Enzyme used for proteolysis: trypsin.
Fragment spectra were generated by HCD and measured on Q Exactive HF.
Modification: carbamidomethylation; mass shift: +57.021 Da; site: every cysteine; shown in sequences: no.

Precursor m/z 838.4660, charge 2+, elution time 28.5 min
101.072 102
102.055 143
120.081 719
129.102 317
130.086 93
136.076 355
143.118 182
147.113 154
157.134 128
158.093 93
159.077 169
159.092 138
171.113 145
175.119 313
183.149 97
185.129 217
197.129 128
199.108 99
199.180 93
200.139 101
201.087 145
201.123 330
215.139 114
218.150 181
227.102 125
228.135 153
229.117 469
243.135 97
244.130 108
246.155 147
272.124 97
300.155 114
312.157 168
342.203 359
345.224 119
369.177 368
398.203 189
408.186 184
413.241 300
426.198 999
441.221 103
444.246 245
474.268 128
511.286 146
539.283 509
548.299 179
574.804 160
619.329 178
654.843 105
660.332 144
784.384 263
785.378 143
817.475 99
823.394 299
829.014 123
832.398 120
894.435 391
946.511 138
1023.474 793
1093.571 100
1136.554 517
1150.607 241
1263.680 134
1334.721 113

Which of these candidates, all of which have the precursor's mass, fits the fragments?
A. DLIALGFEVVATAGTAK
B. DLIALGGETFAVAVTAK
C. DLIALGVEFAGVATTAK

DLIALGFEVVATAGTAK, listed as A. b and y ions with a match: 13 for A, 9 for B and 9 for C.

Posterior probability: 0.99
Assignments: 147.113: y1 +K; 218.150: y2 +A; 548.299: y6; 619.329: y7 +A; 817.475: y9 +VV; 946.511: y10 +E; 1093.571: y11 +F; 1150.607: y12 +G; 1263.680: y13 +L; 1334.721: y14 +A; 229.117: b2 +DL; 342.203: b3 +I; 413.241: b4 +A; 129.102: y1-H2O; 130.086: y1-NH3; 200.139: y2-H2O; 201.123: a2; 244.130: internal-ATA; 102.055: immonium E; 120.081: immonium F